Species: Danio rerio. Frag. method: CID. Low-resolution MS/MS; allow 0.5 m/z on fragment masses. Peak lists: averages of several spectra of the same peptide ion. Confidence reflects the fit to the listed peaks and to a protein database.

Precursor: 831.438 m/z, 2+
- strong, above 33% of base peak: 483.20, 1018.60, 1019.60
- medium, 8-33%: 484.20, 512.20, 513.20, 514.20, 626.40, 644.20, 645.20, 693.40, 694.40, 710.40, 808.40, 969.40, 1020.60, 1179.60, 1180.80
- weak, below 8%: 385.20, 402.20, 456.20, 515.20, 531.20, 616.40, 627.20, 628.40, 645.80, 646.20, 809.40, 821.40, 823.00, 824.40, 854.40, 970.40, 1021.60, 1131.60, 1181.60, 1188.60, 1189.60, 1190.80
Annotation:
m/z 385.20: b(3)-18
m/z 456.20: b(4)-18
m/z 483.20: y(4)
m/z 484.20: y(4) 13C
m/z 513.20: b(5)-18
m/z 514.20: b(5)-18 13C
m/z 531.20: b(5)
m/z 616.40: a(6)
m/z 626.40: b(6)-18
m/z 644.20: b(6)
m/z 645.20: b(6) 13C
m/z 693.40: y(6)
m/z 694.40: y(6) 13C
m/z 710.40: y(13)^2
m/z 808.40: y(7)
m/z 809.40: y(7) 13C
m/z 854.40: b(8)
m/z 969.40: b(9)
m/z 970.40: b(9) 13C
m/z 1018.60: y(9)
m/z 1019.60: y(9) 13C
m/z 1131.60: y(10)
m/z 1179.60: b(11)
m/z 1188.60: y(11)
m/z 1189.60: y(11) 13C
Suggested sequence: EIC[Carbamidomethyl]AGLPLDPLPPNR [secure]
Modified residues: carbamidomethylation on C3 | Formula: C73H120N20O22S | Monoisotopic mass: 1660.8607 Da | Matched intensity: 81% | Order not fixed by the main ion series: E1-I2, C3-A4, P7-L8, P10-L11, P12-R15